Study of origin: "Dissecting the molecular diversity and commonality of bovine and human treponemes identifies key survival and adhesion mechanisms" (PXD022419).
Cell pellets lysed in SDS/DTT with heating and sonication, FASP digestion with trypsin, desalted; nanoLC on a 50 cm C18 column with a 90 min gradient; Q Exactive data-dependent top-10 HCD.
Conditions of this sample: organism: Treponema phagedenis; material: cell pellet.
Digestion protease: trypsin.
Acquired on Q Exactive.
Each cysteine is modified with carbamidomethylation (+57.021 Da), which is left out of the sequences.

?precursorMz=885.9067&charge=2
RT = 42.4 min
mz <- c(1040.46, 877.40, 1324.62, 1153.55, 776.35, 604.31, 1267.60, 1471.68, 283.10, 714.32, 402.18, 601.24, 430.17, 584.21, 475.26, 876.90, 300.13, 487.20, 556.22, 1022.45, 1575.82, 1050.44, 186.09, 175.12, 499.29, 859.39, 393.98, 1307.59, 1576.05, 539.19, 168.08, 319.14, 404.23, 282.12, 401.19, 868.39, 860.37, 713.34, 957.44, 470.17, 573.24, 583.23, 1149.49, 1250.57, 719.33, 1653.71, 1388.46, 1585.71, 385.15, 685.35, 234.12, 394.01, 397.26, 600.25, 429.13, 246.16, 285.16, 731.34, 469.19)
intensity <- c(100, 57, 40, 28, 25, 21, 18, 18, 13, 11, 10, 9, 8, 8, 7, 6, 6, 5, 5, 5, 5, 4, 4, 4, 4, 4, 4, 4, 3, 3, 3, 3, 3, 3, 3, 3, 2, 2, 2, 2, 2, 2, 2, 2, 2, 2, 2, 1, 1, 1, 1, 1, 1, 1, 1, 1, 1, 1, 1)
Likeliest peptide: QGNFGNIYTGDEASAAR (prob. 99%)
PTMs: none
Theoretical neutral mass: 1769.7969 Da
Error: +1.1 ppm
Share of listed intensity explained: 86%
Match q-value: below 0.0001
Measured neutral mass: 1769.799 Da
Fragment annotation:
168.08,b2-H2O
175.12,y1
186.09,b2
246.16,y2
282.12,b3-H2O
283.10,b3-NH3
285.16,GNI internal
300.13,b3
319.14,GNF internal
404.23,y4
430.17,b4-NH3
475.26,y5
487.20,b5-NH3
600.25,b6-H2O
601.24,b6-NH3
604.31,y6
713.34,b7-H2O
714.32,b7-NH3
719.33,y7
731.34,b7
776.35,y8
859.39,y9-H2O
860.37,y9-NH3
876.90,parent-H2O²⁺
877.40,y9
1022.45,y10-H2O
1040.46,y10
1149.49,b11-H2O
1153.55,y11
1250.57,y12-NH3
1267.60,y12
1307.59,y13-NH3
1324.62,y13
1471.68,y14
1585.71,y15